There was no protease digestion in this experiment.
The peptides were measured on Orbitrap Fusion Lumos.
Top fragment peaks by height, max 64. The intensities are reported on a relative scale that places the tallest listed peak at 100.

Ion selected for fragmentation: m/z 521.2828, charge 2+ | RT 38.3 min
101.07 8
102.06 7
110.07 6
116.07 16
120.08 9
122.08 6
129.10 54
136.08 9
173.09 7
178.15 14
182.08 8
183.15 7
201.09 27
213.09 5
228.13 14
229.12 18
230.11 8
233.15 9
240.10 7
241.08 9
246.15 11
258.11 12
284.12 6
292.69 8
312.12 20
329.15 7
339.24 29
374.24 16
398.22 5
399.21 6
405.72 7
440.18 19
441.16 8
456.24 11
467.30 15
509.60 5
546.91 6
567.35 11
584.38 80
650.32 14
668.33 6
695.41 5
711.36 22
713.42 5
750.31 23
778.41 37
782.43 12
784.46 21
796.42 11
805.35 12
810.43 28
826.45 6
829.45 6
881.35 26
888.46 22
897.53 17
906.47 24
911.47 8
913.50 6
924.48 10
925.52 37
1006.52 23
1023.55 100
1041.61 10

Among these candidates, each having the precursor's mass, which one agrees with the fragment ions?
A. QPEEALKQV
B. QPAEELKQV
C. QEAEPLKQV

Option: C; peptide: QEAEPLKQV.

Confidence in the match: 99%
Annotated peaks: a1 = 101.07 | Imm-E = 102.06 | y2-H2O = 228.13 | y2-NH3 = 229.12 | a2 = 230.11 | b2-H2O = 240.10 | b2-NH3 = 241.08 | y2 = 246.15 | b2 = 258.11 | y5++ = 292.69 | b3-NH3 = 312.12 | b3 = 329.15 | internal-PLK = 339.24 | y3 = 374.24 | b4-H2O = 440.18 | b4-NH3 = 441.16 | internal-PLKQ = 467.30 | y5-NH3 = 567.35 | y5 = 584.38 | b6-H2O = 650.32 | b6 = 668.33 | y6-H2O = 695.41 | y6 = 713.42 | b7-H2O = 778.41 | y7 = 784.46 | b7 = 796.42 | b8-H2O = 906.47 | y8 = 913.50 | b8 = 924.48